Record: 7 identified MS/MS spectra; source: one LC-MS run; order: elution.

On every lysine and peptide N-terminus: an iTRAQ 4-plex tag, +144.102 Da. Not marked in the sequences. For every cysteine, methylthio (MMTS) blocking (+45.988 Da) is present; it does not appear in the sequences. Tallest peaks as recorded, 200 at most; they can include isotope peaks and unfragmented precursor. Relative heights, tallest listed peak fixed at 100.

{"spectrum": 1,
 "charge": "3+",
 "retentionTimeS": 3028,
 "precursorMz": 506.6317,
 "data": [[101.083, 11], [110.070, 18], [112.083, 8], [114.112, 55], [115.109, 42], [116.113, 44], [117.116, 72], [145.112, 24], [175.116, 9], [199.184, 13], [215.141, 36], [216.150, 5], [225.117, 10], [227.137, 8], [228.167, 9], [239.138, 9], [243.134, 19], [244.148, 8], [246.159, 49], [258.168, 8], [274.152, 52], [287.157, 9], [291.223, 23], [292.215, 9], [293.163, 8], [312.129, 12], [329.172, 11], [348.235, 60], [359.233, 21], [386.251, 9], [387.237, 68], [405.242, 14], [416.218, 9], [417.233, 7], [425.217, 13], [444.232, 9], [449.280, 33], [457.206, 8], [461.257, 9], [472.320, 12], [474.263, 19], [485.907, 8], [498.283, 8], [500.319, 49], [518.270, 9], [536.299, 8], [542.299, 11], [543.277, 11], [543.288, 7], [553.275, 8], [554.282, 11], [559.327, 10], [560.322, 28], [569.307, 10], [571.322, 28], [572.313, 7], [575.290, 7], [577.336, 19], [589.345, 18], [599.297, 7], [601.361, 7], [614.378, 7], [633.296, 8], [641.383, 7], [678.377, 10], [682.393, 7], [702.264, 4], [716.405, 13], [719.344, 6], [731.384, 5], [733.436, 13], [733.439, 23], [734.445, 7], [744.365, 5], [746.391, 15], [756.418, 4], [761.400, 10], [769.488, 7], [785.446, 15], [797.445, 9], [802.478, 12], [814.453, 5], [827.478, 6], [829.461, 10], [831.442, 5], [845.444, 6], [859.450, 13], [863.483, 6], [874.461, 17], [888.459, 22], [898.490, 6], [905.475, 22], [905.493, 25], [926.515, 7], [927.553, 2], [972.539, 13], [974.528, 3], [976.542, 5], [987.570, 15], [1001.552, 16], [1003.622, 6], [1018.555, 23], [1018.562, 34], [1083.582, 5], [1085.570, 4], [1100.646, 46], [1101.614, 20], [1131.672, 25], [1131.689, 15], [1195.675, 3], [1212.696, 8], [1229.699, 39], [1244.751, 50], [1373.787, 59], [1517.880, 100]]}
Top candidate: ELIIGDRQTGK [almost certain]
Protein match: ATP synthase subunit alpha (atpA, B5ER44); Taxon: Acidithiobacillus ferrooxidans; Precursor neutral mass: 1516.873 Da
Fragment assignments: 114.112 (reporter); 115.109 (reporter); 116.113 (reporter); 117.116 (reporter); 246.159 (a1); 274.152 (b1); 348.235 (y2); 359.233 (a2); 387.237 (b2); 416.218 (y6-NH3++); 449.280 (y3); 472.320 (a3); 500.319 (b3); 559.327 (y4-H2O); 560.322 (y4-NH3); 577.336 (y4); 716.405 (y5-NH3); 733.439 (y5); 734.445 (y5 M+1); 785.446 (b6); 831.442 (y6-NH3); 888.459 (y7-NH3); 905.493 (y7); 1001.552 (y8-NH3); 1018.562 (y8); 1131.672 (y9); 1244.751 (y10); 1517.880 (prec)

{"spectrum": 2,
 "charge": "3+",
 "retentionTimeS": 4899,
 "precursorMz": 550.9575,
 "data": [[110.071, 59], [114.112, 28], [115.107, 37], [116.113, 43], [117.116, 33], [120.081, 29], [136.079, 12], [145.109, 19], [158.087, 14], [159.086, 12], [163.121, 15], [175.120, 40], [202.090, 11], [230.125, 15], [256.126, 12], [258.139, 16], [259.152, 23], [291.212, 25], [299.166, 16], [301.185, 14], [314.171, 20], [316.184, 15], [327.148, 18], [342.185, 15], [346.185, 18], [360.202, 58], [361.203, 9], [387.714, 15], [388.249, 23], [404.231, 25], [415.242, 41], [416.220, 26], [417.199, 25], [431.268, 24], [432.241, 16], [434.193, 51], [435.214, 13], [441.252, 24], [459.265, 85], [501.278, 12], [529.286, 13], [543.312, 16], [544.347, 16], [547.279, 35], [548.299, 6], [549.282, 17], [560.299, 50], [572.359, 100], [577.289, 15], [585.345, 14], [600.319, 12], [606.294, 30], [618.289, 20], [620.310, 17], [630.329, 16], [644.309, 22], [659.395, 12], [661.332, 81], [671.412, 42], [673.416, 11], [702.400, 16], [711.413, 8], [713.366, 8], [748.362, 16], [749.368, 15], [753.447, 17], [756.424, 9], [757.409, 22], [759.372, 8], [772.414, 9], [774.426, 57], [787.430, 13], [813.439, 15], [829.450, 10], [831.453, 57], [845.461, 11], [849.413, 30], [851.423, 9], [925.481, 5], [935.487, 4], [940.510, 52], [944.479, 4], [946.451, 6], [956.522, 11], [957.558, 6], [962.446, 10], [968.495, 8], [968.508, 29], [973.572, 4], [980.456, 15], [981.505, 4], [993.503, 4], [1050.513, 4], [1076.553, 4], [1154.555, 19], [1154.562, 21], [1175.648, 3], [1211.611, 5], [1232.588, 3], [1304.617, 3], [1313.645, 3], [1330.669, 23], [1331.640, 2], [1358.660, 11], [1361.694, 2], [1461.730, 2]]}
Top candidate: NTVIVMTSNLGSDR [almost certain]
Protein match: Chaperone protein ClpB (clpB, A0A2W1KKW6); Taxon: Acidithiobacillus ferrooxidans; Precursor neutral mass: 1649.851 Da
Fragment assignments: 114.112 (reporter); 115.107 (reporter); 116.113 (reporter); 117.116 (reporter); 145.109 (tag ion); 175.120 (y1); 259.152 (b1); 342.185 (b2-H2O); 360.202 (b2); 431.268 (a3); 434.193 (y4); 441.252 (b3-H2O); 459.265 (b3); 529.286 (y5-H2O); 547.279 (y5); 572.359 (b4); 644.309 (y6-NH3); 661.332 (y6); 671.412 (b5); 748.362 (y7); 749.368 (y7 M+1); 849.413 (y8); 962.446 (y9-H2O); 980.456 (y9)
Apparently also in the isolation window: SRLTGDGHEGGFAITGAAWR (4+), giving 361.203 (y2); 560.299 (y5); 659.395 (b5); 774.426 (b6); 831.453 (b7); 845.461 (y8); 968.508 (b8); 1358.660 (b12)

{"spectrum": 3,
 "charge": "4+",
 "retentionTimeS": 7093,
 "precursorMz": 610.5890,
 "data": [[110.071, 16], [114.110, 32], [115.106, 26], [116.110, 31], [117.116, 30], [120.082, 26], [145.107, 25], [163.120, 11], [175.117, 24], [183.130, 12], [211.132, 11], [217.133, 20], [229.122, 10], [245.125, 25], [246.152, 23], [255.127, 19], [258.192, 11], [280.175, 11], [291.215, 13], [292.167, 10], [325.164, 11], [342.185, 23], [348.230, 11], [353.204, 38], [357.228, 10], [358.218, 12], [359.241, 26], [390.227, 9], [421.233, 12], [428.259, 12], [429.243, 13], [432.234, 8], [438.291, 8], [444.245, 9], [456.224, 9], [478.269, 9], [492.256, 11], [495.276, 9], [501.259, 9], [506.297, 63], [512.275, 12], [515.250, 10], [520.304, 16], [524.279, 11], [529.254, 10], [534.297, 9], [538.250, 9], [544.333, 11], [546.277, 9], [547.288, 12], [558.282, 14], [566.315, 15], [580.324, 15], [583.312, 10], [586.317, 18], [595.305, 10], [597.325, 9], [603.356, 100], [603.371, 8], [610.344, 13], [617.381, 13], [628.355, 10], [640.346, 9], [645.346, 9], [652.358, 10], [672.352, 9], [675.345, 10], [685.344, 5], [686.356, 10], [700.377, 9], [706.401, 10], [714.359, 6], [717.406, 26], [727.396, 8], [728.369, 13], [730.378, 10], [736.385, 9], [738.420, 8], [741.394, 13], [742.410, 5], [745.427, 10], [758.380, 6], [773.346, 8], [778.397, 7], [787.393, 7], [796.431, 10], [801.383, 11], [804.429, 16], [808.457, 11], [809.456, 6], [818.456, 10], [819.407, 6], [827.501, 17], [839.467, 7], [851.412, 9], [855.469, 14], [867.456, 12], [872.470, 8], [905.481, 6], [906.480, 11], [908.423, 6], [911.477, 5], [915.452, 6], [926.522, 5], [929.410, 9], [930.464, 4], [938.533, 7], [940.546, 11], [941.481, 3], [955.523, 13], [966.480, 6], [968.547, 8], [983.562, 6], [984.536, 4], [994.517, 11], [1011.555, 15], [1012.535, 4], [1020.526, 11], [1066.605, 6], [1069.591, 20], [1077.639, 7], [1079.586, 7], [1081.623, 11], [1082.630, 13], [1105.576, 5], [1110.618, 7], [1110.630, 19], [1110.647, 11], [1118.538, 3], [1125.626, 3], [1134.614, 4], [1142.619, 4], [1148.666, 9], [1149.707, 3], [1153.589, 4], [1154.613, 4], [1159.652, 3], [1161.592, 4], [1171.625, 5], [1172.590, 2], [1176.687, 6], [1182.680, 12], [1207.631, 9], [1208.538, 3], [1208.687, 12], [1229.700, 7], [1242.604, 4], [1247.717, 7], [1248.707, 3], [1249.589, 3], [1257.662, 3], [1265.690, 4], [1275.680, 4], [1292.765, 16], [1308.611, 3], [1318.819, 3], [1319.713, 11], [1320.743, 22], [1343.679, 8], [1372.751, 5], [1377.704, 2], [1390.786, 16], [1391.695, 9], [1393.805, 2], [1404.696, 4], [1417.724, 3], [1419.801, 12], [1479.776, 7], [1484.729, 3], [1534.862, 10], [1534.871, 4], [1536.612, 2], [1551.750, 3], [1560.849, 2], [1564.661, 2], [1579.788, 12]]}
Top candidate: AHINFQRVPLVDTSNPFIAR [almost certain]
Precursor neutral mass: 2438.327 Da
Fragment assignments: 110.071 (immonium H); 114.110 (reporter); 115.106 (reporter); 116.110 (reporter); 117.116 (reporter); 120.082 (immonium F); 145.107 (tag ion); 175.117 (y1); 246.152 (y2); 353.204 (b2); 359.241 (y3); 432.234 (internal FQR); 438.291 (a3); 444.245 (y8-H2O++); 506.297 (y4); 546.277 (internal NFQR); 580.324 (b4); 603.356 (y5); 645.346 (b16+++); 652.358 (b10-NH3++); 700.377 (y6-NH3); 717.406 (y6); 727.396 (b5); 787.393 (y7-NH3); 804.429 (y7); 818.456 (b13++); 855.469 (b6); 905.481 (y8); 983.562 (a7); 994.517 (b7-NH3); 1011.555 (b7); 1020.526 (y9); 1082.630 (a8); 1110.630 (b8); 1292.765 (a10); 1320.743 (b10); 1419.801 (b11); 1534.862 (b12)

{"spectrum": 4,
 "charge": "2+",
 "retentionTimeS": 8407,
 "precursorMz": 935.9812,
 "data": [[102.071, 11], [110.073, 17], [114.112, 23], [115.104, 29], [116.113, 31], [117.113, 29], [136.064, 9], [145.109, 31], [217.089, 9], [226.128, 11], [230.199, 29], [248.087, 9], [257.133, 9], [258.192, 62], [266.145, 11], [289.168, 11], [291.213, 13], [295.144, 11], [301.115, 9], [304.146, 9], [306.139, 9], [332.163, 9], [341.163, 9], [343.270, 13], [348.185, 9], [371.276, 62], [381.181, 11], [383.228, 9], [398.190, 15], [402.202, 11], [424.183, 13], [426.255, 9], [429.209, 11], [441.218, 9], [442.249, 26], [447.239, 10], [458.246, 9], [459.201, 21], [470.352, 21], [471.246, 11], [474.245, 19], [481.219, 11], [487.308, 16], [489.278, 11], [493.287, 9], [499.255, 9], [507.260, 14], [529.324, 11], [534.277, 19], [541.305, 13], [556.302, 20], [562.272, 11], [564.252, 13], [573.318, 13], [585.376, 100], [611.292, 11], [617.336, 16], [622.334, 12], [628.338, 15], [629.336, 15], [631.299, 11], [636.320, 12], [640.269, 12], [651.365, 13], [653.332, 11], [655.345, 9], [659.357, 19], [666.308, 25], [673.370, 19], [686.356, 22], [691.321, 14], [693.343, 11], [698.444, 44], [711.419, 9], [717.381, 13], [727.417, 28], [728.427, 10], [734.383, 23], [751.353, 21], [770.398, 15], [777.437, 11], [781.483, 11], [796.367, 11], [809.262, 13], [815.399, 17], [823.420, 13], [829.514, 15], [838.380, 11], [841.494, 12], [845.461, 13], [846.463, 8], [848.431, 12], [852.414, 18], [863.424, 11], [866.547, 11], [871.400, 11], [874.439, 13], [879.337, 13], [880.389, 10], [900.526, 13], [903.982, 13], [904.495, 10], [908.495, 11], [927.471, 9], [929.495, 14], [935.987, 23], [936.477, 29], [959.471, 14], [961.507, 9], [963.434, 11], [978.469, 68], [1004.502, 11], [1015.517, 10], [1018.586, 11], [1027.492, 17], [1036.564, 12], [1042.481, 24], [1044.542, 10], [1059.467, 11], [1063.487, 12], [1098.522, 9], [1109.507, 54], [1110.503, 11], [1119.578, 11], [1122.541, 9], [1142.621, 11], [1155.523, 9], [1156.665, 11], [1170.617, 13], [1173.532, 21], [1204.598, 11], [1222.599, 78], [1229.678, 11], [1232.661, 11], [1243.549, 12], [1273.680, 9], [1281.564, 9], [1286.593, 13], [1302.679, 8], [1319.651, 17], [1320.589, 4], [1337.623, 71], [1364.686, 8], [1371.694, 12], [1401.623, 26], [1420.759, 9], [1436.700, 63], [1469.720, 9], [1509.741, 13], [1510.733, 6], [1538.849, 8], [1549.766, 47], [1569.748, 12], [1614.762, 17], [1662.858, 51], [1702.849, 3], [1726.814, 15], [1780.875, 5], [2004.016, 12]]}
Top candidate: LIVDLMYEGGISNM(ox)R [almost certain]
Protein match: Ketol-acid reductoisomerase (NADP(+)) (ilvC, B5EP52); Taxon: Acidithiobacillus ferrooxidans; Precursor neutral mass: 1869.948 Da
Fragment assignments: 114.112 (reporter); 115.104 (reporter); 116.113 (reporter); 117.113 (reporter); 145.109 (tag ion); 230.199 (a1); 258.192 (b1); 304.146 (y2-H2O); 371.276 (b2); 470.352 (b3); 585.376 (b4); 629.336 (y6-CH4SO); 636.320 (y5); 693.343 (y6); 698.444 (b5); 829.514 (b6); 903.982 (prec-CH4SO++); 927.471 (prec-NH3++); 935.987 (prec++); 978.469 (y9-CH4SO); 1042.481 (y9); 1109.507 (y10-CH4SO); 1110.503 (y10-CH4SO M+1); 1173.532 (y10); 1222.599 (y11-CH4SO); 1286.593 (y11); 1337.623 (y12-CH4SO); 1401.623 (y12); 1436.700 (y13-CH4SO)

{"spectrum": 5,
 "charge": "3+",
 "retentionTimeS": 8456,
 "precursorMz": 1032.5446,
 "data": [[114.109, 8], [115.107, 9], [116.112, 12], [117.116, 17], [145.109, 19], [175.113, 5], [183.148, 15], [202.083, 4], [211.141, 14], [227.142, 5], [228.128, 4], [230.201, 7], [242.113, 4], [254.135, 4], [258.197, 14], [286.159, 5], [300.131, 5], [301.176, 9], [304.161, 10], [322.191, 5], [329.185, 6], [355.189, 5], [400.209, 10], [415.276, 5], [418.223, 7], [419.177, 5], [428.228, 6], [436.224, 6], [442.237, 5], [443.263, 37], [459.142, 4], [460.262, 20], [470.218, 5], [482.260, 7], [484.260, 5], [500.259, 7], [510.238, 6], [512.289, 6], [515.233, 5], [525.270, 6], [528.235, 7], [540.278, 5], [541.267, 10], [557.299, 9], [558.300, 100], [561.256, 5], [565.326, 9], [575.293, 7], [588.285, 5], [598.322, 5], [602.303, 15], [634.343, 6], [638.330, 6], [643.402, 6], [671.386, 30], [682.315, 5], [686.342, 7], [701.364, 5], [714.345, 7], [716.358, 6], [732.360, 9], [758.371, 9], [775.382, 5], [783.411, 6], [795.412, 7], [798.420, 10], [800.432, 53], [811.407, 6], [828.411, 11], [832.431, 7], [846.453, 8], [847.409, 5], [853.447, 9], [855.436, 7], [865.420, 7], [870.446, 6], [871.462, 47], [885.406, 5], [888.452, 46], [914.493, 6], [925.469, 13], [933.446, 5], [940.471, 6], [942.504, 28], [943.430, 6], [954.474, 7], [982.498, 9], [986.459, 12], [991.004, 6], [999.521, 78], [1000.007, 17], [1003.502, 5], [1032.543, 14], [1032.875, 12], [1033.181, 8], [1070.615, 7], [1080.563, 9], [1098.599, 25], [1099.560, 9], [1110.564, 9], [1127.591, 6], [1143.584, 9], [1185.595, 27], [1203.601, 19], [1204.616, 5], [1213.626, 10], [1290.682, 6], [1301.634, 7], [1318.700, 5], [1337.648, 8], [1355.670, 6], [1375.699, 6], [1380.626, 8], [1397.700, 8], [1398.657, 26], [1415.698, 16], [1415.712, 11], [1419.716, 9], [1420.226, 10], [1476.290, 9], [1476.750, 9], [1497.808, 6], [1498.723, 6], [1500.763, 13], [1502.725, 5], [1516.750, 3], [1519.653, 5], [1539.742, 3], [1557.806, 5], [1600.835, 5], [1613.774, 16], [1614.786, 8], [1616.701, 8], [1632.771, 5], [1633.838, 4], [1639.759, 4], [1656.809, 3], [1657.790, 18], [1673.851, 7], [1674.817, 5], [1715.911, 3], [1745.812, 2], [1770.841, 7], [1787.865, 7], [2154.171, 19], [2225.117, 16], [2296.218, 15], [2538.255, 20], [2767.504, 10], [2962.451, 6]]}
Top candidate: LANDLEAAGVPIIGTTPDSIDLAEDRER [almost certain]
Protein match: Carbamoyl phosphate synthase large chain (carB, A0A2W1K5Q4); Taxon: Acidithiobacillus ferrooxidans; Precursor neutral mass: 3094.612 Da
Fragment assignments: 114.109 (reporter); 115.107 (reporter); 116.112 (reporter); 117.116 (reporter); 145.109 (tag ion); 230.201 (a1); 258.197 (b1); 304.161 (y2); 415.276 (a3); 436.224 (y7-NH3++); 460.262 (y3); 528.235 (internal PDSID); 541.267 (b4-NH3); 558.300 (b4); 575.293 (y4); 602.303 (y10++); 671.386 (b5); 775.382 (y6); 783.411 (b6-NH3); 800.432 (b6); 853.447 (b7-H2O); 870.446 (y7-H2O); 871.462 (b7); 888.452 (y7); 925.469 (b8-NH3); 942.504 (b8); 982.498 (b9-NH3); 986.459 (y8-NH3); 991.004 (y18-NH3++); 999.521 (b9); 1003.502 (y8); 1032.543 (prec+++); 1032.875 (prec+++ M+1); 1080.563 (b10-H2O); 1098.599 (b10); 1099.560 (y9-NH3); 1185.595 (y10-H2O); 1203.601 (y10); 1375.699 (y26-NH3++); 1398.657 (y12-NH3); 1415.698 (y12); 1419.716 (y27++); 1420.226 (y27++ M+1); 1498.723 (y13-H2O); 1516.750 (y13); 1656.809 (y15-H2O); 1657.790 (y15-NH3); 1674.817 (y15); 1770.841 (y16-NH3); 1787.865 (y16); 2225.117 (y21); 2296.218 (y22); 2538.255 (y24)

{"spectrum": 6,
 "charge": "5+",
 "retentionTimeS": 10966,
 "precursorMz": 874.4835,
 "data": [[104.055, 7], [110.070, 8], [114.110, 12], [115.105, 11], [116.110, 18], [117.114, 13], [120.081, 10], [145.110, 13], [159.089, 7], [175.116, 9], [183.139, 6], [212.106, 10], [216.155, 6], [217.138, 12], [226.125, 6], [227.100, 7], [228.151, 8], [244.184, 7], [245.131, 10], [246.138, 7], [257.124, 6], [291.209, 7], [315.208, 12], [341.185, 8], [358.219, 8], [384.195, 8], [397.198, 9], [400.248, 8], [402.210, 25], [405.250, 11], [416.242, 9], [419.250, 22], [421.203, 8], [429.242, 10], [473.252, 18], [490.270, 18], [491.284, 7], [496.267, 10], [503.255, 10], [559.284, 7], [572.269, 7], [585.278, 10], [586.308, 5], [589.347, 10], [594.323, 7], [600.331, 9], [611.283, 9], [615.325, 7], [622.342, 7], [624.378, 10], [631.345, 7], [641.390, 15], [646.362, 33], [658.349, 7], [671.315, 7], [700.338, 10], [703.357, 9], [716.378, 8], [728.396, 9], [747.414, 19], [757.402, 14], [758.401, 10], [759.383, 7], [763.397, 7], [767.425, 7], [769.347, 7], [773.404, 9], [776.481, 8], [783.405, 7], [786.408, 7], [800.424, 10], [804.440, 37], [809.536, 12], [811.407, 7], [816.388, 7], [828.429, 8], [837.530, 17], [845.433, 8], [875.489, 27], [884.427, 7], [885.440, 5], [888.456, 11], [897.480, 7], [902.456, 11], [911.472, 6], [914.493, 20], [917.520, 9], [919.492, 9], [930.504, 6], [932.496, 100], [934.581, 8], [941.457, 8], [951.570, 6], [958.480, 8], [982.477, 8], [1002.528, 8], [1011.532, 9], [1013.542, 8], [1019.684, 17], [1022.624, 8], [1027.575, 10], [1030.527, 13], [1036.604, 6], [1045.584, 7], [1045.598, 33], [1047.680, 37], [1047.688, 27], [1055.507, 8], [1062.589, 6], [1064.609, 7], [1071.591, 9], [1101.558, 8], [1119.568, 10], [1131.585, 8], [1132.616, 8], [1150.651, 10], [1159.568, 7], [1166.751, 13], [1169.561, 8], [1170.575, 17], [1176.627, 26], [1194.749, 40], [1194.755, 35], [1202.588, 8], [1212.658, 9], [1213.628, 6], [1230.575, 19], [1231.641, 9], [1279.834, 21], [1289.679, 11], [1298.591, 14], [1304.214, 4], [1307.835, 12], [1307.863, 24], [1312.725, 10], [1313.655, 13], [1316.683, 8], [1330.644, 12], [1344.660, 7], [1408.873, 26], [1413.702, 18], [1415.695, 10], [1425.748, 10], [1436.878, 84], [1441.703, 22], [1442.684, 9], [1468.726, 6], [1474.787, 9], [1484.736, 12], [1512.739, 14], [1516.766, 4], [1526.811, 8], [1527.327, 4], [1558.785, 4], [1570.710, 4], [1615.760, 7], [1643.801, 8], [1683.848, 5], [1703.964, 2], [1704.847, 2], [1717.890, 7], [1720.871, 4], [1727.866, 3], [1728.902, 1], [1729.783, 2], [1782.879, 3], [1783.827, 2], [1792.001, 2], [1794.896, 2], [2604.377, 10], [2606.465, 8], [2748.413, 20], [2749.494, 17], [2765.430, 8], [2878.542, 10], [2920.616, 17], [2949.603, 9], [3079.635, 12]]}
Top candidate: VAIGRPVPIFIEPNAEFRLPEDSGQAMIMIGAGTGVAPFR [highly likely]
Precursor neutral mass: 4367.381 Da
Fragment assignments: 104.055 (immonium M); 114.110 (reporter); 115.105 (reporter); 116.110 (reporter); 117.114 (reporter); 120.081 (immonium F); 145.110 (tag ion); 175.116 (y1); 217.138 (internal MI-CO); 245.131 (internal MI); 257.124 (internal GQA); 358.219 (internal IMI); 402.210 (y3-NH3); 429.242 (y9-H2O++); 473.252 (y4-NH3); 490.270 (y4); 589.347 (y5); 646.362 (y6); 747.414 (y7); 804.440 (y8); 837.530 (b7); 914.493 (y10-H2O); 932.496 (y10); 934.581 (b8); 1019.684 (a9); 1027.575 (y11-H2O); 1045.598 (y11); 1047.680 (b9); 1166.751 (a10); 1176.627 (y12); 1194.749 (b10); 1279.834 (a11); 1289.679 (y13); 1307.835 (b11); 1408.873 (a12); 1436.878 (b12); 1474.787 (b26++); 1717.890 (y32++); 2749.494 (b24); 3079.635 (b27)

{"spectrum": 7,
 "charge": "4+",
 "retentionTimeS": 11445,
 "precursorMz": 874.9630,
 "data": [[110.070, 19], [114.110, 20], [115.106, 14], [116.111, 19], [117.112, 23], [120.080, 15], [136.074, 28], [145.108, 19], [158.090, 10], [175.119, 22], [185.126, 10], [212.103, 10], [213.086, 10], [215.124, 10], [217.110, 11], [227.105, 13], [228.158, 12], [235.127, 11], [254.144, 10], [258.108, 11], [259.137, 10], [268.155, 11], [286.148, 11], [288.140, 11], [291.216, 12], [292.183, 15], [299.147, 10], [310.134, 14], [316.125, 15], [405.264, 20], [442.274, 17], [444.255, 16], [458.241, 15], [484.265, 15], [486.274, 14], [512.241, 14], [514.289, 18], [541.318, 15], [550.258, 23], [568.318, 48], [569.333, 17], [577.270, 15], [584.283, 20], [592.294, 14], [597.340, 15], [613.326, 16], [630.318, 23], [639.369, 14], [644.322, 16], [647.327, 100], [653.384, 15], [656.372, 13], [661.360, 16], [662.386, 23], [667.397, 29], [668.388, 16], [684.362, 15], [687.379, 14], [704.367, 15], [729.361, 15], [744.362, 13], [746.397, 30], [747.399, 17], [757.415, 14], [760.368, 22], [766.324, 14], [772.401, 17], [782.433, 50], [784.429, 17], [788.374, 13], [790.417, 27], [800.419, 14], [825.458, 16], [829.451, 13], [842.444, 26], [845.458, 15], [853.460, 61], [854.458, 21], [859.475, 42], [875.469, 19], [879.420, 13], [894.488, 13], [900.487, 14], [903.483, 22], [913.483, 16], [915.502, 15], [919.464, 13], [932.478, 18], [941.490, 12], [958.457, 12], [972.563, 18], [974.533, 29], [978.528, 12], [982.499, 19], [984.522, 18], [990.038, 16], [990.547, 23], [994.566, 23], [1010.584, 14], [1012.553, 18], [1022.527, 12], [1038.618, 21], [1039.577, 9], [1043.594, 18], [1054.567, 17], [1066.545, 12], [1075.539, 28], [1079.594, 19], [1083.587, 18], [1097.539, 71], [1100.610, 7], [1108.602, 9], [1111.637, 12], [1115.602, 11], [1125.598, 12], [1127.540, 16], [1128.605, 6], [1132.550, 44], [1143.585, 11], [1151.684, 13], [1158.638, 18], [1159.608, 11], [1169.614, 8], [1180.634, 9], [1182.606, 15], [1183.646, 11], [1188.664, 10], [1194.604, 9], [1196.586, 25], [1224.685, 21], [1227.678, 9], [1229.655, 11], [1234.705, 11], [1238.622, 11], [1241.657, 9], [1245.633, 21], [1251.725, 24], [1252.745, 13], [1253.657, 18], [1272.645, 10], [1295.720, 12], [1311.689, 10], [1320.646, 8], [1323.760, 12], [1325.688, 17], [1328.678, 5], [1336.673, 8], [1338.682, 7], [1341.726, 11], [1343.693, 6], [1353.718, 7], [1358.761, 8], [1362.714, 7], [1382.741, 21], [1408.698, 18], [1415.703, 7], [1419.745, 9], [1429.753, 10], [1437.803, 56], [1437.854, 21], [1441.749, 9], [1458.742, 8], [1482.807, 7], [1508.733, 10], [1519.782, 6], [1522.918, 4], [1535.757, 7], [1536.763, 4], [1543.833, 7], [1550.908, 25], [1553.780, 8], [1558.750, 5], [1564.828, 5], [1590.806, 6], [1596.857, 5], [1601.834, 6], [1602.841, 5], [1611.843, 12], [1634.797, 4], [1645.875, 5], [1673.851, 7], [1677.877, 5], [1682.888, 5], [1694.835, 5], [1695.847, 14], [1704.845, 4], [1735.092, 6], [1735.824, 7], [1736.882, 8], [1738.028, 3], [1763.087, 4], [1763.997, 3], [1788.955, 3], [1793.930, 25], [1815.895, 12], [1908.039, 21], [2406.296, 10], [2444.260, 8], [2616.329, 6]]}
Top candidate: FLYVDAEDVETQGTEILAEADAILVPGGFGGR [highly likely]
Protein match: CTP synthase (pyrG, B5EPM5); Taxon: Acidithiobacillus ferrooxidans; Precursor neutral mass: 3495.823 Da
Fragment assignments: 114.110 (reporter); 115.106 (reporter); 116.111 (reporter); 117.112 (reporter); 120.080 (immonium F); 136.074 (immonium Y); 145.108 (tag ion); 158.090 (y1-NH3); 175.119 (y1); 212.103 (internal PGG); 258.108 (internal ADA); 292.183 (b1); 405.264 (b2); 568.318 (b3); 647.327 (y7); 667.397 (b4); 729.361 (y8-NH3); 746.397 (y8); 747.399 (y8 M+1); 782.433 (b5); 842.444 (y9-NH3); 853.460 (b6); 854.458 (b6 M+1); 859.475 (y9); 972.563 (y10); 982.499 (b7); 1043.594 (y11); 1097.539 (b8); 1158.638 (y12); 1196.586 (b9); 1229.655 (y13); 1408.698 (b11-H2O); 1415.703 (y28++); 1429.753 (y15); 1694.835 (b14-H2O)

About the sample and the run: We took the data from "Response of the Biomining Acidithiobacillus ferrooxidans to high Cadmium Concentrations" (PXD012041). The biological source of the sample is Acidithiobacillus ferrooxidans ATCC 53993. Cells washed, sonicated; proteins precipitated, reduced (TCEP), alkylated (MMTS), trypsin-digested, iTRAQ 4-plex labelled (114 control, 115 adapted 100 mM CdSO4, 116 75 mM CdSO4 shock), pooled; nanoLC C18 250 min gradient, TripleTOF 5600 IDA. Experimental condition: strain: ATCC 53993; material: cells; itraq mix: control (114), adapted to 100 mM CdSO4 (115), 60 min shock in 75 mM CdSO4 (116). Peptides were generated by digestion with trypsin. Instrument | TripleTOF 5600.